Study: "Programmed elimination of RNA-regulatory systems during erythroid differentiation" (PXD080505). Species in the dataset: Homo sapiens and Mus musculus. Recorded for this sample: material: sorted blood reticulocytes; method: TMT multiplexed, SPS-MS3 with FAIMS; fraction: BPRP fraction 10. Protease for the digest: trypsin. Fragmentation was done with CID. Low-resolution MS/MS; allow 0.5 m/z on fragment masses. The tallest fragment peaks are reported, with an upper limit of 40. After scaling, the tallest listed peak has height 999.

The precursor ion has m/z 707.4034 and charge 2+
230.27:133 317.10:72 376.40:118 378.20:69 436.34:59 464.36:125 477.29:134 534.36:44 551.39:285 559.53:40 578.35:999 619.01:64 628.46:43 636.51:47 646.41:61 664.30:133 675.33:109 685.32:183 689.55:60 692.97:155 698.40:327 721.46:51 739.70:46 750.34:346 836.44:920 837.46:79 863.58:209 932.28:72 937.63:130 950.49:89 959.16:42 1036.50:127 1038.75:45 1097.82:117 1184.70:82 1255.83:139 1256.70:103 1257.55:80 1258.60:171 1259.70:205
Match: (tmt)-SFSIGDTTK(tmt)
Est. probability: 99%
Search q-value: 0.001
From protein: Ubiquitin-like modifier-activating enzyme 6 (Uba6, Q8C7R4)
Residues: 270-278
Organism: Mus musculus
Measured neutral mass: 1412.792 Da
Specificity: one end was not made by the enzyme
Interpreted peaks: 578.35 = y3, 836.44 = b6, 750.34 = y5, 698.40 = p-H2O²⁺, 551.39 = b3, 863.58 = y6, 477.29 = y2, 664.30 = b4, 937.63 = b7, 464.36 = b2, 376.40 = y1, 1097.82 = y8, 675.33 = y4-H2O, 950.49 = y7, 837.46 = b6+i, 317.10 = b1, 646.41 = b4-H2O, 436.34 = a2, 721.46 = b5, 636.51 = a4, 1038.75 = b8, 534.36 = b3-NH3